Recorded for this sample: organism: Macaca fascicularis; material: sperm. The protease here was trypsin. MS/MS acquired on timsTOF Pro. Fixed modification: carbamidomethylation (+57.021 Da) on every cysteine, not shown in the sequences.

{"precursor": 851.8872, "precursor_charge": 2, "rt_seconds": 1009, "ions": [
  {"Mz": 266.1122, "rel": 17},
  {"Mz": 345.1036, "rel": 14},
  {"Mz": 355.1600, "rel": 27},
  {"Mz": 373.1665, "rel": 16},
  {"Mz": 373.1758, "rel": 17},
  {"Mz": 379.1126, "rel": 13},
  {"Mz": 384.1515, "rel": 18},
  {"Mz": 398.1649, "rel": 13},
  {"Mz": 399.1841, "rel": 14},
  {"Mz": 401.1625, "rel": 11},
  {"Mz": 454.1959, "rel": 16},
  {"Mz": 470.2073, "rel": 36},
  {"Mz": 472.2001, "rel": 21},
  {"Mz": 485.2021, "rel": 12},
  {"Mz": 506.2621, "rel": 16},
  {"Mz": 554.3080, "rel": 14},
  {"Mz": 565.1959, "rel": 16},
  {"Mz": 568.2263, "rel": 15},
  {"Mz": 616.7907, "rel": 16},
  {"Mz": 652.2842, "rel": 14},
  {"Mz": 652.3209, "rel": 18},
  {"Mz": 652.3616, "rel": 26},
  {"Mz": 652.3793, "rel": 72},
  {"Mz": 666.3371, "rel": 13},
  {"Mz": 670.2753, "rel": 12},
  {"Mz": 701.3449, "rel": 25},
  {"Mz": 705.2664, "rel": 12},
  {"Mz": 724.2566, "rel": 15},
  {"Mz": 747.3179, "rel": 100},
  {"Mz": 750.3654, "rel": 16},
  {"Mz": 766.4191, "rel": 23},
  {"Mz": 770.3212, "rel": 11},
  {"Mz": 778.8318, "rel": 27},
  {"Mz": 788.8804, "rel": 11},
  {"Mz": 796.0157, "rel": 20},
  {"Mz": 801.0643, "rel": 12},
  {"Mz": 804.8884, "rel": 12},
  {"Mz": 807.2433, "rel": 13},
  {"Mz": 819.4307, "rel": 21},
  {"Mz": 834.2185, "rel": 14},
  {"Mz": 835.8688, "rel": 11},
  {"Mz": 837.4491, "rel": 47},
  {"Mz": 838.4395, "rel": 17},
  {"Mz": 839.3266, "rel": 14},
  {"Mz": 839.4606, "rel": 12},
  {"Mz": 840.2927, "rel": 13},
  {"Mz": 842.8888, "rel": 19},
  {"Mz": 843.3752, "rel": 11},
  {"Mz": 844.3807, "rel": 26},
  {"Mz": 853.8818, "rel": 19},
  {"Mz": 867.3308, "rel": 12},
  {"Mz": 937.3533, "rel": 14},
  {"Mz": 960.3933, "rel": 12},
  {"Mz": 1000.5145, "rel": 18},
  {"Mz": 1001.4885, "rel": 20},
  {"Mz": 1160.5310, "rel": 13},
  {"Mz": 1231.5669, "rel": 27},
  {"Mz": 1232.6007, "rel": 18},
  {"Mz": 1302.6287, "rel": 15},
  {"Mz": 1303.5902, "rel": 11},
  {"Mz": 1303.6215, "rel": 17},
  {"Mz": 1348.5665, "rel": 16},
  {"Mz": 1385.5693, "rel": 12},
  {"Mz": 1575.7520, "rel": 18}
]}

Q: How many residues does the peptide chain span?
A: The peptide is 16 residues long.

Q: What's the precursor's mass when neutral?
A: 1701.760 Da, from (m/z − 1.00728) × 2.

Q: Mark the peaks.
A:
652.38: y6
766.42: y7 +N
837.45: y8 +A
1000.51: y9 +Y
1160.53: y10 +C
1231.57: y11 +A
1302.63: y12 +A
701.34: y13++ +V
401.16: b4
472.20: b5 +A
937.35: b9
1348.57: b13
778.83: b15++ +AH
819.43: y8-H2O
750.37: y14-NH3++
454.20: b5-H2O
770.32: b15-NH3++
373.17: a4
842.89: p-H2O++
843.38: p-NH3++
1303.62: y12 isotope

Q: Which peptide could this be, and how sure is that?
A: EGDVAACYANPSLAHK
Posterior probability: 99%